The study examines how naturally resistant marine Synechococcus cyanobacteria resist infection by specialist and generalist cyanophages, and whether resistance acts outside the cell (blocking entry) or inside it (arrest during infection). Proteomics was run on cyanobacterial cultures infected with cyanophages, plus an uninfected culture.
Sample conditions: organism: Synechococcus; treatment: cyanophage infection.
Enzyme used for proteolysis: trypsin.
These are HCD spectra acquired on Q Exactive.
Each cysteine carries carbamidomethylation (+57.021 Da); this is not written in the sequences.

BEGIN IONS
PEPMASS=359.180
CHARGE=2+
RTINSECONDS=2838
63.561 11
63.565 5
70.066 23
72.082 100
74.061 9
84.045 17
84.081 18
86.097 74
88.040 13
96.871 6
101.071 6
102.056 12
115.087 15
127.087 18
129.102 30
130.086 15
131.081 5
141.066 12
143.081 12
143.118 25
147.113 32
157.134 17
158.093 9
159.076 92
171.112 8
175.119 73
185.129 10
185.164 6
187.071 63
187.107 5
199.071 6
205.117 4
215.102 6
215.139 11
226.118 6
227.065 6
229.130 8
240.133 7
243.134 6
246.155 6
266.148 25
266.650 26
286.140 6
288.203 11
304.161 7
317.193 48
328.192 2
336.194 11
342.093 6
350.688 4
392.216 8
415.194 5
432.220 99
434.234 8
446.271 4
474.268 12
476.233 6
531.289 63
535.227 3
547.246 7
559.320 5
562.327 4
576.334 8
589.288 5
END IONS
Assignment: DAVDAAR (prob. 98%)
Theoretical neutral mass: 716.3453 Da | Backbone bonds with an ion: 5 of 6 | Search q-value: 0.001 | Precursor neutral mass: 716.345 Da
Identified fragments:
72.082	imm. V
88.040	a1
115.087	int. AA-28
143.081	int. AA
143.118	int. AV-28
158.093	y1-17
159.076	a2
171.112	int. AV
175.119	y1
187.071	b2
187.107	int. VD-28
215.102	int. VD
229.130	y2-17
246.155	y2
266.148	y5^2
286.140	b3
317.193	y3
415.194	y4-17
432.220	y4
531.289	y5